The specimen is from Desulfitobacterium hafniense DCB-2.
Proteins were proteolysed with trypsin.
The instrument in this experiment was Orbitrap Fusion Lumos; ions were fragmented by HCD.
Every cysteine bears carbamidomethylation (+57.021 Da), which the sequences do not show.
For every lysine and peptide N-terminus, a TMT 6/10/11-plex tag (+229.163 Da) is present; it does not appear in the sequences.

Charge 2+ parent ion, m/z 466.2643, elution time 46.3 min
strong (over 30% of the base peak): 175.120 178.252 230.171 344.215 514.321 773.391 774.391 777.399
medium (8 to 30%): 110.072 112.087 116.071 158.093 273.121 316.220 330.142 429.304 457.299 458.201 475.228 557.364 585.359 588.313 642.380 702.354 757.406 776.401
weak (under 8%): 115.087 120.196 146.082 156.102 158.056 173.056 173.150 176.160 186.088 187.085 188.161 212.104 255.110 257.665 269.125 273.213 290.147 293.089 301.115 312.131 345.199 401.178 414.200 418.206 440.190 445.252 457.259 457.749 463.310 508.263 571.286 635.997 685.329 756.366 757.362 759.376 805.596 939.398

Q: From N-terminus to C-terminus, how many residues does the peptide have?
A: Residues: 7.

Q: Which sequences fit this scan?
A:
1. NIGAGDR [0.99]

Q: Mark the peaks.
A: {"y1": 175.120, "y2": 290.147, "y4": 418.206, "y5": 475.228, "y6": 588.313, "b1": 344.215, "b2": 457.299, "b3": 514.321, "b4": 585.359, "b5": 642.380, "b6": 757.406, "y1-NH3": 158.093, "y2-NH3": 273.121, "y3-NH3": 330.142, "y4-NH3": 401.178, "y5-NH3": 458.201, "y6-NH3": 571.286, "a1": 316.220, "a2": 429.304, "a4": 557.364, "precursor-H2O++": 457.259, "precursor-NH3++": 457.749, "internal GD": 173.056, "internal GAG": 186.088, "internal GAGD": 301.115, "imm R-NH3": 112.087, "whole tag": 230.171}

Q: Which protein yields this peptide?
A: Probable dual-specificity RNA methyltransferase RlmN (rlmN, B8FS78), residues 51 to 57.

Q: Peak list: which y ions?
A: y1, y2, y4, y5 and y6.